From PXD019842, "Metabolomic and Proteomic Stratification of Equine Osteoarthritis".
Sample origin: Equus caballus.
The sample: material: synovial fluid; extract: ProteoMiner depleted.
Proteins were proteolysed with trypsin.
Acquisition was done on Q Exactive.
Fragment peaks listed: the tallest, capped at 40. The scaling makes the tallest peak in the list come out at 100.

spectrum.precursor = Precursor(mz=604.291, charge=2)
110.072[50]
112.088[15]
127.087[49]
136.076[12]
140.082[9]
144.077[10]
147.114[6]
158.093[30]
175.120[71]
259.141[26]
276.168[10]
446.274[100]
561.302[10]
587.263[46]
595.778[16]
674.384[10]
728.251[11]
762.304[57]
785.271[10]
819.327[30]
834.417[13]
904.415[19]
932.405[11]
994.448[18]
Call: [+57.0215]-RC[+57.0215]C[+57.0215]LDGLTR - 0.90
Matched intensity: 68%
Bonds covered: 8 of 8
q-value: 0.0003
Source protein: C4a anaphylatoxin (LOC100059239, A0A9L0R7H5)
Precursor neutral mass: 1206.567 Da
Order taken from the database: none
Peak assignments: 175.120 [y1 +R], 276.168 [y2 +T], 446.274 [y4 +GL], 561.302 [y5 +D], 674.384 [y6 +L], 834.417 [y7 +C[+57.0215]], 994.448 [y8 +C[+57.0215]], 762.304 [b5], 819.327 [b6 +G], 932.405 [b7 +L], 158.093 [y1-NH3], 259.141 [y2-NH3], 904.415 [a7], 595.778 [parent-NH3(2+)], 112.088 [immonium R-NH3]